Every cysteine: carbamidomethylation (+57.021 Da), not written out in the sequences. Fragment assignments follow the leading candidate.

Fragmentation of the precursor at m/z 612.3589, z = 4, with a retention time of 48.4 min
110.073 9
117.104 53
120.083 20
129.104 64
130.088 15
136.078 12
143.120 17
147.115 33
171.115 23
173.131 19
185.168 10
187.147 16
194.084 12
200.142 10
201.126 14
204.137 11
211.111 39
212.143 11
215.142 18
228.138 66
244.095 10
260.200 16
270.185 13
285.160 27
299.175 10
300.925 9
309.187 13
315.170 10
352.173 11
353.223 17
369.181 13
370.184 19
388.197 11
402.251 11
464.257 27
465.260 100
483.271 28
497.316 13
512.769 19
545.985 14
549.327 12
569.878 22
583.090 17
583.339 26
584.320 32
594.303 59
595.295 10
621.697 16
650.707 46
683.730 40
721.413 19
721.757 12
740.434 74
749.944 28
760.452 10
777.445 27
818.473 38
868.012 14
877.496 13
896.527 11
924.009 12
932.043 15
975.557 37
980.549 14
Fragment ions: 740.434 (y(22)+++), 228.138 (b(2)), 129.104 (y(1)-H2O), 650.707 (y(19)+++), 683.730 (y(20)+++), 211.111 (b(2)-NH3), 818.473 (y(15)++), 975.557 (y(19)++), 147.115 (y(1)), 749.944 (y(14)++), 285.160 (b(3)), 171.115 (internal-GL), 569.878 (y(10)++), 173.131 (internal-TV-CO), 143.120 (internal-GL-CO), 187.147 (y(3)++), 621.697 (y(18)+++), 260.200 (y(2)), 130.088 (y(1)-NH3), 932.043 (y(18)++), 201.126 (internal-TV), 868.012 (y(16)++), 545.985 (y(15)+++), 270.185 (internal-GLV), 497.316 (b(5)), 200.142 (a(2)), 315.170 (internal-VSGA), 299.175 (internal-QGL), 110.073 (imm H)
Putative IDs: {"VQGLVSGAVHSTGDTVRPALQIIK": "99%"}
Modifications: none | Formula: C107H184N32O33 | Calculated mass: 2445.3704 Da | Error: +14.8 ppm | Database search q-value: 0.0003 | Taxon: Brochothrix thermosphacta | Measured neutral mass: 2445.406 Da | Residues the ladder does not order: V1-Q2, G7-A8, S11-D14, T15-Q21

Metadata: Recorded for this sample: material: bacterial cells; medium: meat simulation medium; time: exponential growth phase. Protein cleavage by trypsin. The measurements used Q Exactive HF-X as the mass spectrometer and HCD for fragmentation.